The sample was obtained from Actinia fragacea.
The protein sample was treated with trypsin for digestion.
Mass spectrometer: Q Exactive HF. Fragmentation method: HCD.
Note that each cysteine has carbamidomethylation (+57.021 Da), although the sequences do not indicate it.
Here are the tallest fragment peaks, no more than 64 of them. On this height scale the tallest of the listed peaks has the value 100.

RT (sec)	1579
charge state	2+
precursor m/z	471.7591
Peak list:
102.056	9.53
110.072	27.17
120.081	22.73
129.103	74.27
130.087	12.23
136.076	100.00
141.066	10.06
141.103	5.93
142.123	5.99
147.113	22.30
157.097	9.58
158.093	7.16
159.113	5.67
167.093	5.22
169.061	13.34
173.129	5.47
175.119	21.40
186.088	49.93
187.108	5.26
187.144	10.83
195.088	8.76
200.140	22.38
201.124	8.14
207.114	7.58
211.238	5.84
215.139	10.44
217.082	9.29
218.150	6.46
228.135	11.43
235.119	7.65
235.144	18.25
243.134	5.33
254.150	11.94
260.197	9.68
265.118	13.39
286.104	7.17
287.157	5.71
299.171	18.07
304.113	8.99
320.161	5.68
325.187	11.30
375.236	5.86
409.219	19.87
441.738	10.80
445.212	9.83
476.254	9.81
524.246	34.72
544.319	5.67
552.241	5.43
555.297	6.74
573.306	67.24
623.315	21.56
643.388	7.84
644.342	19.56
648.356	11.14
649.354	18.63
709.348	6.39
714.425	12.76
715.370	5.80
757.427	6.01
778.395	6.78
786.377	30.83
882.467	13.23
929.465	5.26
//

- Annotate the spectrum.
  147.113  y1+
476.254  y4+
573.306  y5+
287.157  y5++
644.342  y6+
757.427  y7+
186.088  b2+
299.171  b3+
129.103  y1-H2O+
130.087  y1-NH3+
555.297  y5-H2O+
169.061  b2-NH3+
778.395  b8-H2O+
158.093  a2+

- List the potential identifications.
  1. ANLAPPTMK	secure

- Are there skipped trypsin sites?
  No missed cleavages.